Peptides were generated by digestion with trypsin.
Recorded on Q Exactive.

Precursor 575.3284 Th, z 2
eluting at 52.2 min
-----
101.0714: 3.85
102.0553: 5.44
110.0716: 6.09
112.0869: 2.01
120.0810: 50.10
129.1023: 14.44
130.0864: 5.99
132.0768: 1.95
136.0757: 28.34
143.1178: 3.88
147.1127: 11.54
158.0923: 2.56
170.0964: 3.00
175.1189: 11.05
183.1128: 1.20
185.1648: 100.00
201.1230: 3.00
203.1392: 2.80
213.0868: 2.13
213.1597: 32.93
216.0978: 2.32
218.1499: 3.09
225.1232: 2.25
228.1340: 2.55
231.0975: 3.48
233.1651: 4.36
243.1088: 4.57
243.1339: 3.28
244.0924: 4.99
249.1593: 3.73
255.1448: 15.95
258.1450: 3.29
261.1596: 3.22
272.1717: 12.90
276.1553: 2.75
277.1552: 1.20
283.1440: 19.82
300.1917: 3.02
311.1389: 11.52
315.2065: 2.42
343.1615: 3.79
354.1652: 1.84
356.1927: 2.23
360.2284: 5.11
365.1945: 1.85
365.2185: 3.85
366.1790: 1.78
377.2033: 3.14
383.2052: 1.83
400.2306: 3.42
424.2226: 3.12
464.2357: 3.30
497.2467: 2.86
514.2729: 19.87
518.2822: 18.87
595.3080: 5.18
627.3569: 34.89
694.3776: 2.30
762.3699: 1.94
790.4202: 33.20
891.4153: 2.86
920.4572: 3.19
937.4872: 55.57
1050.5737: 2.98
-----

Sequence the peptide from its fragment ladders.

The precursor ion at m/z 575.3284 carries charge 2+, so its neutral mass is 1148.642 Da.

The y series is read from the C-terminus and starts from water plus a proton (19.018):
y1 175.1189: +156.1011 = R
y2 272.1717: +97.0528 = P
y3 400.2306: +128.0589 = Q
y4 514.2729: +114.0423 = N
y5 627.3569: +113.0840 = L/I
y6 790.4202: +163.0633 = Y
y7 937.4872: +147.0670 = F
y8 1050.5737: +113.0865 = L/I
Final y -> MH+: 99.08 = V

b fragments, read from the N-terminus, starting with one proton (1.007):
b2 213.1597: +212.1524 = maybe L/I + V; order not shown
b3 360.2284: +147.0687 = F

We match the spectrum to VIFYINQPR, calculated mass 1148.634 Da. The mass differences alone cannot distinguish L from I.

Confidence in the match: 90%
Assigned peaks: 101.0714 imm(Q) | 112.0869 imm(R-17) | 120.0810 imm(F) | 136.0757 imm(Y) | 158.0923 y1-17 | 175.1189 y1 | 185.1648 a2 | 213.1597 b2 | 228.1340 internal IN | 233.1651 internal IF-28 | 243.1088 internal NQ | 249.1593 internal YI-28 | 255.1448 y2-17 | 261.1596 internal IF | 272.1717 y2 | 277.1552 internal YI | 283.1440 internal FY-28 | 311.1389 internal FY | 356.1927 internal INQ | 360.2284 b3 | 383.2052 y3-17 | 400.2306 y3 | 424.2226 internal IFY | 497.2467 y4-17 | 514.2729 y4 | 627.3569 y5 | 790.4202 y6 | 920.4572 y7-17 | 937.4872 y7 | 1050.5737 y8